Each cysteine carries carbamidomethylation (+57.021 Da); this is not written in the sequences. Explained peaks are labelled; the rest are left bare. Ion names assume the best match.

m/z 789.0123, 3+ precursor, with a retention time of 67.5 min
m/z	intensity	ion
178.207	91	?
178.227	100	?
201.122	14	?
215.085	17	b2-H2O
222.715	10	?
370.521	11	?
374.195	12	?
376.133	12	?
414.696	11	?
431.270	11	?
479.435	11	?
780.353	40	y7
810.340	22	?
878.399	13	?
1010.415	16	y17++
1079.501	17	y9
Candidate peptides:
- MTLCAGICSYEGK[GG]GGMCSIR [tentative]
Observed mass: 2364.015 Da

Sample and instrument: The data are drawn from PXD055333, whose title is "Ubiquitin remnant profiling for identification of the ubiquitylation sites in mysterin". This sample is of Homo sapiens origin. The sample: strain: HEK293T; material: cells; genotype: mysterin wild type overexpression; extract: K-ε-GG ubiquitin remnant peptide enrichment. enzyme=trypsin. Spectra were acquired by HCD fragmentation; the instrument was Orbitrap Fusion Lumos.